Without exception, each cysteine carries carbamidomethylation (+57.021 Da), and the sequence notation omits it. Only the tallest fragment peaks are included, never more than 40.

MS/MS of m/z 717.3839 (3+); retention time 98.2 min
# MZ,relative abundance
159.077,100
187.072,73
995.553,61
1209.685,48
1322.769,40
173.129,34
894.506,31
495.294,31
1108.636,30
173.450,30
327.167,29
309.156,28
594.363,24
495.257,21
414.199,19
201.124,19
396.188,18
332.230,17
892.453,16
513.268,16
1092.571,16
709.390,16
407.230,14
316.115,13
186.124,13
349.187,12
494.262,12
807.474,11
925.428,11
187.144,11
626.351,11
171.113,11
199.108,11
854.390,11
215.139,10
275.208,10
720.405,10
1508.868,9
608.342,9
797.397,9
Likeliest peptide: DAEPTQSVLTITSNVVYGKK
Confidence: very high
Modified residues: none | Calculated monoisotopic mass: 2149.1267 Da | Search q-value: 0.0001 | Species: Fusobacterium nucleatum | Measured neutral mass: 2149.130 Da | Stretches of unproven order: D1-A2, P4-Q6, S7-V8, N14-V15
Peak labels: 159.077 -> a(2), 187.072 -> b(2), 995.553 -> y(9), 1209.685 -> y(11), 1322.769 -> y(12), 894.506 -> y(8), 495.294 -> y(4), 1108.636 -> y(10), 327.167 -> int. PTQ, 309.156 -> int. PTQ-H2O, 594.363 -> y(5), 414.199 -> int. PTQS, 332.230 -> y(3), 513.268 -> int. PTQSV, 316.115 -> b(3), 186.124 -> int. GK, 349.187 -> int. YGK, 807.474 -> y(7), 187.144 -> int. LT-CO, 626.351 -> int. PTQSVL, 171.113 -> int. PT-CO, 199.108 -> int. PT, 215.139 -> int. LT, 275.208 -> y(2), 1508.868 -> y(14)

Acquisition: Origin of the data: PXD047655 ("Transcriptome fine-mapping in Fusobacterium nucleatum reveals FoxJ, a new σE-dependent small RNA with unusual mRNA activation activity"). Derived from Fusobacterium nucleatum subsp. nucleatum ATCC 23726. Recorded for this sample: strain: ATCC 23726; material: cells; genome: NZ_CP028109.1. Enzyme: trypsin. Data were collected with HCD fragmentation on Orbitrap Fusion.